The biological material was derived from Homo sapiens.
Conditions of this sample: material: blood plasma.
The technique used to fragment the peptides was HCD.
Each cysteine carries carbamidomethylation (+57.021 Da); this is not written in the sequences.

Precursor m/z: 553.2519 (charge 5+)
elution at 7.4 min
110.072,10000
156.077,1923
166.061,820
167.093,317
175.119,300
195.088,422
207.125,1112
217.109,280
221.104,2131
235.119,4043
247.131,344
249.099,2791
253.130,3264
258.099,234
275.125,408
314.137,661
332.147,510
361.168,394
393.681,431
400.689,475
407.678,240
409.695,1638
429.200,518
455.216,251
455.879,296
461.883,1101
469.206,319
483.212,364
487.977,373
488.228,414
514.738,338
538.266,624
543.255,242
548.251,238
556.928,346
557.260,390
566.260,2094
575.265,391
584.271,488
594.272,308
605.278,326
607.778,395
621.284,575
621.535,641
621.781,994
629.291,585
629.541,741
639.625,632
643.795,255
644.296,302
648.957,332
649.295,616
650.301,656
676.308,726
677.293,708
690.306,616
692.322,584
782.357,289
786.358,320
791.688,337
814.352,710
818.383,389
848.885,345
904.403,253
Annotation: 110.072 (imm. H); 156.077 (y1); 167.093 (internal HG-CO); 195.088 (internal HG); 221.104 (a2); 235.119 (y2-H2O); 247.131 (internal HH-CO); 249.099 (b2); 253.130 (y2); 275.125 (internal HH); 332.147 (internal HGH); 361.168 (y6++); 407.678 (b7++); 409.695 (y7++); 429.200 (internal HPHG); 455.216 (a4); 461.883 (y12+++); 469.206 (internal HGHH); 483.212 (b4); 566.260 (internal PHGHH); 575.265 (y10++); 584.271 (y5); 621.781 (b11++); 643.795 (y11++); 644.296 (y11++ isotope); 648.957 (b17+++); 649.295 (a6); 650.301 (y17+++); 677.293 (b6); 690.306 (b12++); 692.322 (y12++); 786.358 (a7); 791.688 (b21+++); 814.352 (b7); 818.383 (y7); 904.403 (b16++)
Match: (pyro)-QHPHGHHPHGHHPHGHHPHGHHPH
Match confidence: 99%
Formula: C122H152N52O26
Theoretical neutral mass: 2761.2170 Da
Precursor error: +2.2 ppm
Share of listed intensity explained: 76%
Neutral mass: 2761.223 Da